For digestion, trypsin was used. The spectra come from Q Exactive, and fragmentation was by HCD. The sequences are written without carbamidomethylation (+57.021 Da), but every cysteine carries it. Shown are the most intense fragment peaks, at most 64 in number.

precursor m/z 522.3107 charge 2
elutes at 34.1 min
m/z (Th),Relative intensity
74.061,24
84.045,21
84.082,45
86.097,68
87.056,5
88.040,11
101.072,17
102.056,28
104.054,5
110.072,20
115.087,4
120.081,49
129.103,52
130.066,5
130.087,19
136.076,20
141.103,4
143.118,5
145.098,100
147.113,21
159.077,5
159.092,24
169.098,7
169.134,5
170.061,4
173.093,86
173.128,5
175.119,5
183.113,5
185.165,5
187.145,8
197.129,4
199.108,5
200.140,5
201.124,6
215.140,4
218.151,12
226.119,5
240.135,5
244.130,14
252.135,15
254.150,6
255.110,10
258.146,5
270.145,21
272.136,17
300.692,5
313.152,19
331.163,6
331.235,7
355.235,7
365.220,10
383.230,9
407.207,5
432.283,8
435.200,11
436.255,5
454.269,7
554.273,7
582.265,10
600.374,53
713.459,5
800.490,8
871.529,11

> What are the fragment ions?
147.113  y1
218.151  y2
331.235  y3
432.283  y4
600.374  y6
300.692  y6++
713.459  y7
800.490  y8
871.529  y9
173.093  b2
244.130  b3
331.163  b4
129.103  y1-H2O
130.087  y1-NH3
200.140  y2-H2O
201.124  y2-NH3
226.119  b3-H2O
313.152  b4-H2O
74.061  a1
145.098  a2
141.103  PA-CO internal
159.077  AS internal
169.098  PA internal
187.145  TI-CO internal
197.129  TI-H2O internal
215.140  TI internal
252.135  PAT-H2O internal
270.145  PAT internal
383.230  IPAT internal
454.269  PATIA internal
84.082  Imm-K-NH3
86.097  Imm-L/I

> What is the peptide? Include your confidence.
TAASIPATIAK
Reliability: 99%

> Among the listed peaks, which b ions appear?
b2, b3 and b4.